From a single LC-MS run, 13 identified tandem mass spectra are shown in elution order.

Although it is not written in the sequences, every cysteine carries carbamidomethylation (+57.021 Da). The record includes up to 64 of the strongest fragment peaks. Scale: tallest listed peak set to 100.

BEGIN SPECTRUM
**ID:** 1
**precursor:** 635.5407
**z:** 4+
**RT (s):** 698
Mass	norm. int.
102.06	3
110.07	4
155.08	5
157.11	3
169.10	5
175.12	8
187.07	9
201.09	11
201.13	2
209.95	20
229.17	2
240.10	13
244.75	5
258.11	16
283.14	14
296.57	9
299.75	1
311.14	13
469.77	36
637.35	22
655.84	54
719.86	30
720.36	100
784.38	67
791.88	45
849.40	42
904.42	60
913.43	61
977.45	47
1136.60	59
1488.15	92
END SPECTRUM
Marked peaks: 784.38 (y(15)^2) | 904.42 (y(18)-NH3^2) | 655.84 (y(12)^2) | 977.45 (y(19)^2) | 469.77 (y(8)^2) | 719.86 (y(14)^2) | 637.35 (y(5)-NH3) | 258.11 (b(3)) | 240.10 (b(3)-H2O) | 311.14 (b(4)-H2O) | 201.09 (AE internal) | 187.07 (b(2)) | 175.12 (y(1)) | 102.06 (a(1)) | 157.11 (y(1)-H2O)
Top candidate: EGAAEGAEGAEEGAAGEDGARPPRER
Chance of being right: 0.90
Intensity explained: 46%
Organism: Chlamydomonas reinhardtii

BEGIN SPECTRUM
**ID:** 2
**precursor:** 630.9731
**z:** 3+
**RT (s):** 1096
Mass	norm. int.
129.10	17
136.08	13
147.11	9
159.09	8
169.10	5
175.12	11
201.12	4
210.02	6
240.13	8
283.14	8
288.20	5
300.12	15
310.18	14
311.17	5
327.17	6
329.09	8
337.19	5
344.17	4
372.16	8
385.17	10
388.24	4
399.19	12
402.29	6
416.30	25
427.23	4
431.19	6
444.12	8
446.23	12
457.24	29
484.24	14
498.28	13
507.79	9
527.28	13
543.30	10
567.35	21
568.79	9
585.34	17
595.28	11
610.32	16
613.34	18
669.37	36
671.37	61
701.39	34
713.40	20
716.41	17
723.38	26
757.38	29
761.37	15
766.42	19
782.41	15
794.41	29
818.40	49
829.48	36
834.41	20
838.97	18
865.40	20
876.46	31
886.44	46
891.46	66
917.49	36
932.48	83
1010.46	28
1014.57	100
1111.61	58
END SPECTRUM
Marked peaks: 876.46 (y(6)) | 457.24 (y(3)) | 757.38 (b(7)) | 713.40 (y(5)) | 585.34 (y(4)) | 129.10 (y(1)-H2O) | 610.32 (b(6)-H2O) | 310.18 (y(2)) | 527.28 (b(5)) | 136.08 (Y immonium) | 147.11 (y(1))
Top candidate: KPSDVTEEEYQKFYK
Chance of being right: 0.90
Intensity explained: 16%
Organism: Chlamydomonas reinhardtii

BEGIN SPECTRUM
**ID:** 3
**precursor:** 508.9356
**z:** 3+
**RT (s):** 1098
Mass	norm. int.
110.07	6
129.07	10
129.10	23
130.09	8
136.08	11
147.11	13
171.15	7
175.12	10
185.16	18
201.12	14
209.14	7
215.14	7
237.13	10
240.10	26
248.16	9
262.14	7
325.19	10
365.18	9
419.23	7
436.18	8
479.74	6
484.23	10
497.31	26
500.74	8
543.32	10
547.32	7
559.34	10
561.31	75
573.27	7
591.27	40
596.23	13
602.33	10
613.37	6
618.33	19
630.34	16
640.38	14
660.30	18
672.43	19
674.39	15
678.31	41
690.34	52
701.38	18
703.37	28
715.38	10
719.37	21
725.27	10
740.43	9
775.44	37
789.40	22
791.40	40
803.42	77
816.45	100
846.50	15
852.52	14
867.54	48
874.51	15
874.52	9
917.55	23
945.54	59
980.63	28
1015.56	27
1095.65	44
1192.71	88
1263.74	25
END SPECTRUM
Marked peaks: 129.10 (y(1)-H2O) | 672.43 (y(6)) | 596.23 (b(5)) | 147.11 (y(1)) | 559.34 (y(5)) | 725.27 (b(6)) | 237.13 (b(2)) | 130.09 (y(1)-NH3) | 209.14 (a(2)) | 262.14 (y(2)) | 110.07 (H immonium)
Top candidate: HVDEDEKLALLDK
Chance of being right: 0.90
Intensity explained: 9%
Organism: Chlamydomonas reinhardtii

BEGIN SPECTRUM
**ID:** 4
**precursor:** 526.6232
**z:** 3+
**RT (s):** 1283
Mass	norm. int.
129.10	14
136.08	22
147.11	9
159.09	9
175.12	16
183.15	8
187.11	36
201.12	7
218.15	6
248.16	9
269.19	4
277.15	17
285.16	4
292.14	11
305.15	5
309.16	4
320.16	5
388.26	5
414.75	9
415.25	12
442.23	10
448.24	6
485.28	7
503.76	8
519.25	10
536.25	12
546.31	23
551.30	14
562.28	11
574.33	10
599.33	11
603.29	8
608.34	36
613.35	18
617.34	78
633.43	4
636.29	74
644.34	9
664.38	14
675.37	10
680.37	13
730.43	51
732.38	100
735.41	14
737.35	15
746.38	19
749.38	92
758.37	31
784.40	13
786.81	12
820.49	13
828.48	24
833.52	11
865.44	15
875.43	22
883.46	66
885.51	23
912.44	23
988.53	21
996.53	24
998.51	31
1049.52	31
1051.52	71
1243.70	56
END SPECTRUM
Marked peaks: 608.34 (y(6)) | 758.37 (b(7)) | 136.08 (Y immonium) | 129.10 (y(1)-H2O) | 820.49 (y(8)) | 675.37 (y(13)^2) | 147.11 (y(1)) | 201.12 (a(2)) | 218.15 (y(2)) | 388.26 (y(4))
Top candidate: IDSADKQLVGYAVAK
Chance of being right: 0.90
Intensity explained: 11%
Organism: Chlamydomonas reinhardtii

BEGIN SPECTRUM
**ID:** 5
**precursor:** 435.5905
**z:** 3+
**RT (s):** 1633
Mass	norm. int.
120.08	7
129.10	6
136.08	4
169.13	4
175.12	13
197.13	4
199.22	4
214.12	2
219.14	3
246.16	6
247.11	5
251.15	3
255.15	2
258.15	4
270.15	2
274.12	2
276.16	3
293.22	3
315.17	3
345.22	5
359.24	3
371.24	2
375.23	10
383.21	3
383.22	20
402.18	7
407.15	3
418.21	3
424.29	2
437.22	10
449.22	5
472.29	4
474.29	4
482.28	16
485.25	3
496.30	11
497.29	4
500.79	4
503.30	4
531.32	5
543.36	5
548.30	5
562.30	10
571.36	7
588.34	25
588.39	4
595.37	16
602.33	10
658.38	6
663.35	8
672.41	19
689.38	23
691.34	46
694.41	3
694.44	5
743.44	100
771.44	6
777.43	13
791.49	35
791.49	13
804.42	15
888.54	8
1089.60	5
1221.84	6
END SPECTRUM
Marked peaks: 588.34 (y(6)) | 689.38 (y(7)) | 375.23 (y(3)) | 120.08 (F immonium) | 129.10 (y(1)-H2O) | 531.32 (y(5)) | 503.30 (b(4)) | 474.29 (y(4)) | 258.15 (y(2)-H2O) | 276.16 (y(2))
Top candidate: LKNFLTGGVVEK
Chance of being right: 0.90
Intensity explained: 15%
Organism: Chlamydomonas reinhardtii
Another precursor seems to contribute: QYQPPVIHLGR/3 at m/z 436.58, with 175.12 (y(1)) | 482.28 (y(4)) | 595.37 (y(5)) | 694.44 (y(6)) | 791.49 (y(7))

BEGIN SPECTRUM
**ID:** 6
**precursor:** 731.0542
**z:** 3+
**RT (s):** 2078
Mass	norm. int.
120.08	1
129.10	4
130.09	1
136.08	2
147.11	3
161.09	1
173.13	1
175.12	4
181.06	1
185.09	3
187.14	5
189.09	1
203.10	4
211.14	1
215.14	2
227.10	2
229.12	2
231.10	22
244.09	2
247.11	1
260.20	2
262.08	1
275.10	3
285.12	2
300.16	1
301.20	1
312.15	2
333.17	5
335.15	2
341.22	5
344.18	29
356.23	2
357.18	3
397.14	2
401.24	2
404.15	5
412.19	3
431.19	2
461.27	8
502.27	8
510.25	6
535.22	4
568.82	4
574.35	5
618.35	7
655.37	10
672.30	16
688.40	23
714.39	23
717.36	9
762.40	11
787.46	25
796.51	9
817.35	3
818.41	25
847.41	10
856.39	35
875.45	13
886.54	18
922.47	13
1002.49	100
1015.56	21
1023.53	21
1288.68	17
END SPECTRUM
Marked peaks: 714.39 (y(6)) | 1023.53 (y(9)) | 922.47 (y(8)) | 618.35 (y(11)^2) | 568.82 (y(10)^2) | 175.12 (y(1))
Top candidate: AVSEQNVEVVLTAHPTQVNR
Chance of being right: 0.90
Intensity explained: 13%
Another precursor seems to contribute: STNM[Oxidation]TWYSGQEVVNLKGEK/3 at m/z 729.69, with 147.11 (y(1)) | 189.09 (b(2)) | 333.17 (y(3)) | 461.27 (y(4)) | 574.35 (y(5)) | 688.40 (y(6)) | 787.46 (y(7))

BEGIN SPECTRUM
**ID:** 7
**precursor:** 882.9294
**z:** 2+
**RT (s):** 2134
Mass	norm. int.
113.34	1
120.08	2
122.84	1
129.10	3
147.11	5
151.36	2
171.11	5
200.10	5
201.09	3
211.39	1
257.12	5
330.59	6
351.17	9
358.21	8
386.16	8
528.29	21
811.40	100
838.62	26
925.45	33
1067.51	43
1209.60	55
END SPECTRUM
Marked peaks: 811.40 (y(7)) | 1209.60 (y(12)) | 1067.51 (y(10)) | 925.45 (y(8)) | 528.29 (y(4)) | 200.10 (GAA internal) | 171.11 (b(2)) | 257.12 (AAN internal) | 147.11 (y(1)) | 129.10 (y(1)-H2O) | 201.09 (AE internal) | 120.08 (F immonium)
Top candidate: VAEGGAAAAAANPGEFSFK
Chance of being right: 0.90
Intensity explained: 82%
Organism: Chlamydomonas reinhardtii

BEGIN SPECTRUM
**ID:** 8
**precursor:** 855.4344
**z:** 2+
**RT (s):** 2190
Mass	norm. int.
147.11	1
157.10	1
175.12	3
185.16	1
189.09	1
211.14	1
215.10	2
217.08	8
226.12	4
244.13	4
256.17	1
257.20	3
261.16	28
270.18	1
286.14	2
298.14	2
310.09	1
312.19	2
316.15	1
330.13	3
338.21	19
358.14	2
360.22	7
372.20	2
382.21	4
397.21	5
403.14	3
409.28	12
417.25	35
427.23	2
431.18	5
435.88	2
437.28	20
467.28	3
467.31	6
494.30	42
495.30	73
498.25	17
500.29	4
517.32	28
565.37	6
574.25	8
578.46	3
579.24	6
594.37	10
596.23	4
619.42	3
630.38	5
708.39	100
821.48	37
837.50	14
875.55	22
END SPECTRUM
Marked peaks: 708.39 (y(6)) | 821.48 (y(7)) | 498.25 (y(4)) | 217.08 (b(2)) | 397.21 (y(3)) | 431.18 (b(4)) | 330.13 (DVD internal) | 298.14 (b(3)-H2O) | 312.19 (PIT internal) | 286.14 (VDA internal) | 316.15 (b(3)) | 147.11 (y(1)) | 189.09 (a(2))
Top candidate: TDVDASSNVLPITYSK
Chance of being right: 0.99
Intensity explained: 32%
Organism: Chlamydomonas reinhardtii

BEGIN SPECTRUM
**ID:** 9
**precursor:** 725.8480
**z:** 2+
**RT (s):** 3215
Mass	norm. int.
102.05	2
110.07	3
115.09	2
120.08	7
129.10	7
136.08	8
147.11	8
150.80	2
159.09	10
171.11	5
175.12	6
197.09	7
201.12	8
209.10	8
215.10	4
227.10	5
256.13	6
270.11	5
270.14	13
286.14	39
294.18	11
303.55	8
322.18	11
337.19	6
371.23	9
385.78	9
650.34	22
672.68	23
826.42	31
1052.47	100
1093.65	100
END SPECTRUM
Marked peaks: 1052.47 (y(9)) | 286.14 (b(3)) | 147.11 (y(1)) | 129.10 (y(1)-H2O) | 171.11 (b(2)) | 102.05 (E immonium)
Top candidate: LGDISAEDMSWVK
Chance of being right: 0.90
Intensity explained: 33%
Organism: Chlamydomonas reinhardtii

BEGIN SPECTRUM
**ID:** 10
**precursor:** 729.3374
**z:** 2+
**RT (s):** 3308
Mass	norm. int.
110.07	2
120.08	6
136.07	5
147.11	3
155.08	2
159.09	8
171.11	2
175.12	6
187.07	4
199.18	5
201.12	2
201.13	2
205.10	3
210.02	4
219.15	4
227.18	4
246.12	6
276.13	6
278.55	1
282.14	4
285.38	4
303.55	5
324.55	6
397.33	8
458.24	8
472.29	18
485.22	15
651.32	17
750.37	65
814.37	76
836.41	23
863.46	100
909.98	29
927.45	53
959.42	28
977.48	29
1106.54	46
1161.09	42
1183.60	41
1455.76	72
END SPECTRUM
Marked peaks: 863.46 (y(7)-CH4SO) | 814.37 (y(6)) | 750.37 (y(6)-CH4SO) | 927.45 (y(7)) | 472.29 (y(4)-CH4SO) | 651.32 (y(5)) | 458.24 (TGWL internal) | 159.09 (W immonium) | 175.12 (y(1)) | 136.07 (Y immonium) | 187.07 (b(2))
Top candidate: EGTGWLYDIM[Oxidation]TR
Chance of being right: 0.90
Intensity explained: 47%

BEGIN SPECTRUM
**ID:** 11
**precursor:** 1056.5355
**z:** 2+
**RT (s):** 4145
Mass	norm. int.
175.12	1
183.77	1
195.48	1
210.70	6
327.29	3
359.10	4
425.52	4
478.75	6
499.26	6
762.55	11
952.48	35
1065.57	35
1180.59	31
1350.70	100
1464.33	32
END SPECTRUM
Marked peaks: 1350.70 (y(12)) | 1065.57 (y(9)) | 952.48 (y(8)) | 1180.59 (y(10)) | 175.12 (y(1))
Top candidate: LSSGSGSSVAVDLPYFSSPVR
Chance of being right: 0.90
Intensity explained: 74%
Organism: Chlamydomonas reinhardtii

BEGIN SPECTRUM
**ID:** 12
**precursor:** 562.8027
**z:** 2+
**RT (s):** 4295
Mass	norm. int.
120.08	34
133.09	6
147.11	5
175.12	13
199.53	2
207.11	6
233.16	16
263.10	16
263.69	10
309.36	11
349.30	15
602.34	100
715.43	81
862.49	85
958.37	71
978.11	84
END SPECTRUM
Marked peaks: 602.34 (y(6)) | 862.49 (y(8)) | 715.43 (y(7)) | 120.08 (F immonium) | 263.10 (b(2)) | 147.11 (y(1))
Top candidate: FDFLGGDIIK
Chance of being right: 0.90
Intensity explained: 58%
Organism: Chlamydomonas reinhardtii

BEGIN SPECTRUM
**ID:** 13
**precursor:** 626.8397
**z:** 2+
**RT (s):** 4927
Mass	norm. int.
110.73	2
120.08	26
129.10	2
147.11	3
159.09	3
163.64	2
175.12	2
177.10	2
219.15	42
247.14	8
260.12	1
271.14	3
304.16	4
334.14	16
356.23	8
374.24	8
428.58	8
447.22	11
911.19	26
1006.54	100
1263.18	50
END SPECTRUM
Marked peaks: 1006.54 (y(8)) | 219.15 (a(2)) | 120.08 (F immonium) | 334.14 (GFE internal) | 447.22 (GFEL internal) | 247.14 (b(2)) | 374.24 (y(3)) | 304.16 (b(3)) | 147.11 (y(1)) | 159.09 (W immonium) | 129.10 (y(1)-H2O)
Top candidate: FVGFELWQVK
Chance of being right: 0.90
Intensity explained: 68%
Organism: Chlamydomonas reinhardtii

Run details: The sample was sourced from Chlamydomonas reinhardtii. The study examines how UV-B exposure changes the proteome of the green alga Chlamydomonas reinhardtii, with attention to photoprotection and light-harvesting complex proteins. Cells were exposed to UV-B or kept under a UV-B-blocking filter, both under dim white light, for 16 h, in three biological replicates each. Experimental condition: material: cells, membrane-enriched pellet; treatment: UV-B; time: 16 h; medium: High Salt Medium. Digestion was done with trypsin. The measurements were made on Q Exactive HF.